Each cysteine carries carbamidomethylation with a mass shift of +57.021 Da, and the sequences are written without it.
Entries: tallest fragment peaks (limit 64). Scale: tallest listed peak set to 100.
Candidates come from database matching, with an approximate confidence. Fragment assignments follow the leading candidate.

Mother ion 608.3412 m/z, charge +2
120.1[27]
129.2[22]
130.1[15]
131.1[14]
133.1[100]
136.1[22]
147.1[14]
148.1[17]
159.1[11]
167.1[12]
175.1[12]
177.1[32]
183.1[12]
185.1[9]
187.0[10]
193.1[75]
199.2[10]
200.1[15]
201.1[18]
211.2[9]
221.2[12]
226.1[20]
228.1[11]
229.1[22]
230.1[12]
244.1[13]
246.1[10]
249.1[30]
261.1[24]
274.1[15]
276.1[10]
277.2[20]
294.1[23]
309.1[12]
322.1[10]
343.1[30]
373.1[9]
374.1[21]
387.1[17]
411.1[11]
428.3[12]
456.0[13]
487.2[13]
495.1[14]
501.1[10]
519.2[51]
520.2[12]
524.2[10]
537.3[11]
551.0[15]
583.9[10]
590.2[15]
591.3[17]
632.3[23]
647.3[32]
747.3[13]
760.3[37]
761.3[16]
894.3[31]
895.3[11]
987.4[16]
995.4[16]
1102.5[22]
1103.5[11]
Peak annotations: 147.1 [y1 +K], 261.1 [y2 +N], 374.1 [y3 +I], 487.2 [y4 +I], 647.3 [y5 +C], 760.3 [y6 +L], 987.4 [y8 +NL], 1102.5 [y9 +D], 229.1 [b2 +ID], 343.1 [b3 +N], 456.0 [b4 +L], 201.1 [a2], 761.3 [y6 M+1], 1103.5 [y9 M+1]
Peptide: IDNLLCIINK [99%]
Monoisotopic mass: 1214.6693 Da; Precursor error: -1.2 ppm; Intensity explained: 24%; Neutral mass: 1214.668 Da; Residues whose order the peaks leave open: none

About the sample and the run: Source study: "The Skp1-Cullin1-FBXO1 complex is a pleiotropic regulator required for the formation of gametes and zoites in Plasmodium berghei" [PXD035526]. The sample analysed here came from Plasmodium berghei anka. Formaldehyde-fixed parasites lysed in RIPA, anti-HA magnetic bead immunoprecipitation, on-bead urea reduction/alkylation and trypsin digestion, C18 desalting; nanoLC-ESI-MS/MS DDA on Q Exactive Plus or Orbitrap Fusion Lumos, 90 min C18 gradient. Conditions of this sample: strain: ANKA; extract: anti-HA co-immunoprecipitation. Expect fragment mass errors of up to 0.5 m/z.